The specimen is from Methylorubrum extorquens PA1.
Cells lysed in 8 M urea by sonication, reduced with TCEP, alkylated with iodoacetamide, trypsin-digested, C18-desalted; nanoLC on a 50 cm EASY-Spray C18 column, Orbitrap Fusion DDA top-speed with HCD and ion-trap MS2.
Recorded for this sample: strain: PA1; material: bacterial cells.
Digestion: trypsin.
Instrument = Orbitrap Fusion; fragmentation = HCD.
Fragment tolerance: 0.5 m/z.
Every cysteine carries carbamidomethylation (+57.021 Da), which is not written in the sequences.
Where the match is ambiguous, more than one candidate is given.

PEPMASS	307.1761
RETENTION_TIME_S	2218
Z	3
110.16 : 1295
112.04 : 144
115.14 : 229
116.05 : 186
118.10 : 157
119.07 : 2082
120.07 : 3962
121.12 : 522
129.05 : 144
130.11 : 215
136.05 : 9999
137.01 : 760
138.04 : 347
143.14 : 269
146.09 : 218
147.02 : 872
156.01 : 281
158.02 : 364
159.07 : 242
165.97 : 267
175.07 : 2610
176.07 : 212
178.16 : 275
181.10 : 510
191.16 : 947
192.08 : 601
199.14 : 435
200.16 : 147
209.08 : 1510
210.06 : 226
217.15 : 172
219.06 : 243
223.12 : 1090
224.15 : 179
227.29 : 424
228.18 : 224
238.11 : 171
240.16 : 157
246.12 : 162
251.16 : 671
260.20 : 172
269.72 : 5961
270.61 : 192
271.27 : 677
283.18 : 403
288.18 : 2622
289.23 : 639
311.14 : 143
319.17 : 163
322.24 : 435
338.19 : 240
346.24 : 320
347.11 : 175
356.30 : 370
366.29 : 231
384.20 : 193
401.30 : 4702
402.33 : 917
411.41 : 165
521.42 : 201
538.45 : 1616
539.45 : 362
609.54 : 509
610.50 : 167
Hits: {"YFAHILR": "98%"}
Mods: none
Calculated monoisotopic mass: 918.5076 Da
Precursor error: -1.2 ppm
Intensity explained: 64%
Cleavages seen: 5 of 6
Stretches of unproven order: Y1-F2
Fragment annotation:
175.07,y1
288.18,y2
401.30,y3
538.45,y4
269.72,y4^2+
609.54,y5
283.18,a2
110.16,imm H
120.07,imm F
136.05,imm Y
402.33,y3 iso1
539.45,y4 iso1
610.50,y5 iso1